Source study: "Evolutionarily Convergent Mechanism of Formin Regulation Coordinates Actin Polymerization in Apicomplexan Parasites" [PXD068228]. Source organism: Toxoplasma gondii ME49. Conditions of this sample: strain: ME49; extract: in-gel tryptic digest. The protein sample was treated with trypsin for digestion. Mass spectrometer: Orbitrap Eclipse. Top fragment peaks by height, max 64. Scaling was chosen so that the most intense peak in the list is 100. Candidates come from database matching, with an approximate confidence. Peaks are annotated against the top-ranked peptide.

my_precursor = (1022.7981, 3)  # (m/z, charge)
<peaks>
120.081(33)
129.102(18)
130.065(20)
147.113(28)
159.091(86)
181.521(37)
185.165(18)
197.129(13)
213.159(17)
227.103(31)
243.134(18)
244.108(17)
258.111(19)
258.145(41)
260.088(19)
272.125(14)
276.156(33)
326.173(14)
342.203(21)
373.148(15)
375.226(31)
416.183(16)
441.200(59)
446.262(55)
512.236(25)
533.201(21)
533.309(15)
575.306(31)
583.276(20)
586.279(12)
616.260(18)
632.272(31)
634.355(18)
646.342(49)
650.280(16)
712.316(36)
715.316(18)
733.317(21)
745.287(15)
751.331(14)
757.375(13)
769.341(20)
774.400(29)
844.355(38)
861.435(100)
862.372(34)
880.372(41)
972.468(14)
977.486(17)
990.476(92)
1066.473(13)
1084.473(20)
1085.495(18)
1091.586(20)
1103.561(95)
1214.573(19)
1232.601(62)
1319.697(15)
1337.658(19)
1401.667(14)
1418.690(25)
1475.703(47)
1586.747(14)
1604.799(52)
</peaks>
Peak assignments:
147.11: y1
276.16: y2
375.23: y3
446.26: y4
575.31: y5
646.34: y6
774.40: y7
861.44: y8
990.48: y9
1103.56: y10
1232.60: y11
1418.69: y12
1475.70: y13
260.09: b3
650.28: b7
751.33: b8
880.37: b9
129.10: y1-H2O
258.15: y2-H2O
757.38: y7-NH3
972.47: y9-H2O
1401.67: y12-NH3
1586.75: y14-H2O
1085.50: y20-NH3++
533.20: b6-H2O
632.27: b7-H2O
733.32: b8-H2O
227.10: int. EP
243.13: int. EL
244.11: int. GW
258.11: int. DAA
272.13: int. AAE
326.17: int. PEV
441.20: int. PEVD
512.24: int. PEVDA
583.28: int. PEVDAA
120.08: imm(F)
159.09: imm(W)
Possible sequences:
- DGSFGSVTEPEVDAAEGWELESQAEAVEK (high)
Mods: none
Chemical formula: C131H196N32O53
Theoretical neutral mass: 3065.3625 Da
Share of listed intensity explained: 70%
Protein's organism: Toxoplasma gondii
Precursor neutral mass: 3065.372 Da